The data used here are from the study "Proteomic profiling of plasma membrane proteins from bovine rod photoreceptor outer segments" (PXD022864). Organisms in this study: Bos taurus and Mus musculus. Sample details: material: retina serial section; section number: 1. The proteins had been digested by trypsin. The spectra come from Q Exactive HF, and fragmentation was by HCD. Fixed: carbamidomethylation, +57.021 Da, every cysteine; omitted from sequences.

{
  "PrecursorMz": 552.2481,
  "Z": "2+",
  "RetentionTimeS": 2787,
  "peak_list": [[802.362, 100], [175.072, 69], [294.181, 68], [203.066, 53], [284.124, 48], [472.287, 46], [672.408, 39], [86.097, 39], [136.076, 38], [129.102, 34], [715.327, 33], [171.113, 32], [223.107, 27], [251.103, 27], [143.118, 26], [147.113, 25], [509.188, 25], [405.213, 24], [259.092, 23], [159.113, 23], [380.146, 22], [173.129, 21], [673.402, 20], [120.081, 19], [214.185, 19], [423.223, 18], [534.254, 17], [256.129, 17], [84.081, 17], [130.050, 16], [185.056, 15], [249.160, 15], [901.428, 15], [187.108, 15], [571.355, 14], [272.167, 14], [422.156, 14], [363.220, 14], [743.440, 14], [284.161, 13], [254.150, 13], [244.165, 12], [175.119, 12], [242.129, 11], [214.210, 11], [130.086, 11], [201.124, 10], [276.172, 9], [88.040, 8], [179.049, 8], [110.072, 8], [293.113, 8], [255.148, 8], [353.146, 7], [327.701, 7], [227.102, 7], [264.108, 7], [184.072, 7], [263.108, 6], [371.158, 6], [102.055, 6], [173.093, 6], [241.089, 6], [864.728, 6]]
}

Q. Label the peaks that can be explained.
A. 147.11 (y1 +K), 294.18 (y2 +F), 423.22 (y3 +E), 715.33 (y5 +YE), 802.36 (y6 +S), 901.43 (y7 +V), 203.07 (b2 +DS), 129.10 (y1-H2O), 130.09 (y1-NH3), 276.17 (y2-H2O), 405.21 (y3-H2O), 534.25 (y4-H2O), 185.06 (b2-H2O), 284.12 (b3-H2O), 371.16 (b4-H2O), 88.04 (a1), 175.07 (a2), 159.11 (int. SV-CO), 187.11 (int. SV), 223.11 (int. SY-CO), 251.10 (int. SY), 259.09 (int. EE), 293.11 (int. YE), 380.15 (int. SYE), 422.16 (int. YEE), 509.19 (int. SYEE), 84.08 (imm(K-NH3)), 102.06 (imm(E)), 120.08 (imm(F)), 136.08 (imm(Y))

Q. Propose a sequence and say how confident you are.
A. DSVSYEEFK
Confidence: 0.99
Not ruled out: none

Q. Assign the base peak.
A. m/z 802.362, ion y6, the last 6 residues (SYEEFK), charge 1+.

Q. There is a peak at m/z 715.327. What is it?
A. m/z 715.327 is identified as y5, representing the last 5 residues (YEEFK), charge 1+.

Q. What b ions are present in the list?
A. b2.